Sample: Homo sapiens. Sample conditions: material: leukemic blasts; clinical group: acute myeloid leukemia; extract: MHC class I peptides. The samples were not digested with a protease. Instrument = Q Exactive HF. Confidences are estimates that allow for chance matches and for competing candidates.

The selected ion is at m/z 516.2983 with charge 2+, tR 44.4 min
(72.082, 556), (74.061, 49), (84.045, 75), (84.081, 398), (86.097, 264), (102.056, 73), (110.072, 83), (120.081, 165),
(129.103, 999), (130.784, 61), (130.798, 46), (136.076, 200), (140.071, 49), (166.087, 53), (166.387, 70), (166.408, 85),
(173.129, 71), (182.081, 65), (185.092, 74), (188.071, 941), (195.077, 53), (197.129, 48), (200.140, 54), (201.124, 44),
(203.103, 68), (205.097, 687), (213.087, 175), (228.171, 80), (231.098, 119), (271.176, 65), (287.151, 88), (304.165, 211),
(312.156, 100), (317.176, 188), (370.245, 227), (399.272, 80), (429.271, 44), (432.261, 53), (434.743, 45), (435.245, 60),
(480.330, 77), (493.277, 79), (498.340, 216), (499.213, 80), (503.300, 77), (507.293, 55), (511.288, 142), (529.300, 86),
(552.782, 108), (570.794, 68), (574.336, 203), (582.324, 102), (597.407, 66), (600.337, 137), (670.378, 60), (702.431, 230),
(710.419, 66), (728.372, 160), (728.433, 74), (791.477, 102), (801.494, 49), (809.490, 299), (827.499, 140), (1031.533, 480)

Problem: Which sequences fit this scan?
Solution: ETVKAAKVW (99%)

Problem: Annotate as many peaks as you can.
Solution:
72.082: imm V
74.061: imm T
84.045: imm E-18
84.081: imm K-17
102.056: a1
203.103: a2
205.097: y1
213.087: b2-18
231.098: b2
271.176: KAA internal
304.165: y2
312.156: b3-18
370.245: VKAA internal
399.272: KAAK internal
432.261: y3
503.300: y4
507.293: prec-18^2
511.288: b5-18
529.300: b5
574.336: y5
582.324: b6-18
600.337: b6
702.431: y6
710.419: b7-18
728.433: b7
801.494: y7
809.490: b8-18
827.499: b8